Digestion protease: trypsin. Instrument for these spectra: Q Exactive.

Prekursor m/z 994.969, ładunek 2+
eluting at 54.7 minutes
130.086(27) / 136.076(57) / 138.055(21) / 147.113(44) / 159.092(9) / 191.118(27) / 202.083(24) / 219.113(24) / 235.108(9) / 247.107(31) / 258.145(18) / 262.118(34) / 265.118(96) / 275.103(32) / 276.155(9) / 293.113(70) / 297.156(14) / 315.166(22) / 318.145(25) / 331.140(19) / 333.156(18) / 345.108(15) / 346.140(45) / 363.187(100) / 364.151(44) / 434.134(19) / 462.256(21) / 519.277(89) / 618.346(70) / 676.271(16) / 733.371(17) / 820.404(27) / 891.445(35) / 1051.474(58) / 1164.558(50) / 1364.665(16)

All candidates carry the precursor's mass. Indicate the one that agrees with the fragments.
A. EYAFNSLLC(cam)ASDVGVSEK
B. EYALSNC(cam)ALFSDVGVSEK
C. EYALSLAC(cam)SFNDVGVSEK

Choose A, EYAFNSLLC(cam)ASDVGVSEK. Number of matched b and y ions: 14 for A, 10 for B and 9 for C.

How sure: 99%
Peak annotations:
130.086 → y1-NH3
136.076 → imm Y
147.113 → y1
191.118 → internal AF-CO
202.083 → internal NS
219.113 → internal AF
235.108 → internal YA
258.145 → y2-H2O
262.118 → internal FN
265.118 → a2
275.103 → b2-H2O
276.155 → y2
293.113 → b2
297.156 → internal NSL-H2O
315.166 → internal NSL
333.156 → internal AFN
346.140 → b3-H2O
363.187 → y3
364.151 → b3
434.134 → internal C(cam)ASD
462.256 → y4
519.277 → y5
618.346 → y6
733.371 → y7
820.404 → y8
891.445 → y9
1051.474 → y10
1164.558 → y11
1364.665 → y13